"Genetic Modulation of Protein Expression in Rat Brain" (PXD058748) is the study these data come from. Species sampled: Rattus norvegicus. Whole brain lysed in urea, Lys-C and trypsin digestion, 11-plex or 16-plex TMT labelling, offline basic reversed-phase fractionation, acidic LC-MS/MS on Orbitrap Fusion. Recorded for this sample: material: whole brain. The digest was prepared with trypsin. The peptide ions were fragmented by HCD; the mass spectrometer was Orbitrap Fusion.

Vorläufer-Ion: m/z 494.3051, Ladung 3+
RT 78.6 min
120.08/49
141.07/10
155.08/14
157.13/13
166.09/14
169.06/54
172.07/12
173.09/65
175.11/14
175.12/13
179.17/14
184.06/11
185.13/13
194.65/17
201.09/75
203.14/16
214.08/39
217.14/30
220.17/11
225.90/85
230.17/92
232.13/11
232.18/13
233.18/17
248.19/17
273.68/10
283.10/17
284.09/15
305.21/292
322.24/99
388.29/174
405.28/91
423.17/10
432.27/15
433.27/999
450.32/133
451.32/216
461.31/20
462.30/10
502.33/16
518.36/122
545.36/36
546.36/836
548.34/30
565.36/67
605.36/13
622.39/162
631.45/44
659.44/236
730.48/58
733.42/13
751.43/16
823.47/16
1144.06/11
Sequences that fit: {"(tmtpro)-QLLAEGNK(tmtpro)": "near certain, 99%"}
Molecular formula: C53[13C]14H115N13[15N]4O19
Theoretical neutral mass: 1479.8906 Da
Bond coverage: 7 of 7
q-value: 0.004
Protein match: Phosphoglucomutase 2 (Pgm2, F7FLB2)
Protein's organism: Rattus norvegicus
Neutral mass: 1479.893 Da
Identified fragments:
m/z 451.32: y1
m/z 565.36: y2
m/z 622.39: y3
m/z 751.43: y4
m/z 433.27: b1
m/z 546.36: b2
m/z 659.44: b3
m/z 730.48: b4
m/z 548.34: y2-NH3
m/z 605.36: y3-NH3
m/z 733.42: y4-H2O
m/z 405.28: a1
m/z 518.36: a2
m/z 631.45: a3
m/z 157.13: internal-LA-CO
m/z 172.07: internal-GN
m/z 173.09: internal-AE-CO
m/z 185.13: internal-LA
m/z 201.09: internal-AE
m/z 305.21: whole tag